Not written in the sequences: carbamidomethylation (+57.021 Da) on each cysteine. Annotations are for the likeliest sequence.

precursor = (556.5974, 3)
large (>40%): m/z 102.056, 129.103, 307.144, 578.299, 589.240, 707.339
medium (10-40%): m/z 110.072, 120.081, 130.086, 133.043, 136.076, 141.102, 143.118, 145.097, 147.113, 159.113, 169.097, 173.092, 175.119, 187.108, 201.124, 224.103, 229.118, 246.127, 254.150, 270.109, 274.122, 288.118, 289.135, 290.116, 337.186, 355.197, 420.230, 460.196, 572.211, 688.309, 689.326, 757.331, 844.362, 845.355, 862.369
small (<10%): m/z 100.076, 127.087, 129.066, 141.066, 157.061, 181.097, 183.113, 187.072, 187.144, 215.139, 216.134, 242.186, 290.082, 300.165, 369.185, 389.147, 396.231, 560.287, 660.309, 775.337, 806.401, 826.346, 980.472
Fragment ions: y1 +K 147.113, y2 +C 307.144, y3 +L 420.230, y5 +GT 578.299, y6 +E 707.339, y7 +V 806.401, y9 +SS 980.472, b3 +KGN 300.165, b4 +C 460.196, b5 +E 589.240, b6 +V 688.309, b7 +S 775.337, b8 +S 862.369, y1-H2O 129.103, y1-NH3 130.086, y2-H2O 289.135, y2-NH3 290.116, y5-H2O 560.287, y6-H2O 689.326, b2-NH3 169.097, b5-NH3 572.211, b7-H2O 757.331, b8-H2O 844.362, b8-NH3 845.355, a6 660.309, VS-CO internal 159.113, EG internal 187.072, VS internal 187.108, TL-CO internal 187.144, EV-CO internal 201.124, TL internal 215.139, EV internal 229.118, LC-CO internal 246.127, EGT-H2O internal 270.109, LC internal 274.122, EGT internal 288.118, CE internal 290.082, CEV internal 389.147, Imm-E 102.056, Imm-C(cam) 133.043
Shortlist:
1. KGNCEVSSVEGTLCK 0.99
Chemical formula: C66H114N20O26S2; Calculated monoisotopic mass: 1666.7655 Da; Precursor mass error: +2.9 ppm; From protein: CD302 antigen (CD302, Q8IX05); Protein positions: 140-154; Species: Homo sapiens; Neutral mass: 1666.770 Da

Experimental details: The sample originates from Homo sapiens. Recorded for this sample: material: peripheral blood mononuclear cells; treatment: untreated control; extract: cytoplasmic proteins; method: LC-MS/MS, Q Exactive. Proteolytic enzyme: trypsin. Note that fragmentation was by HCD.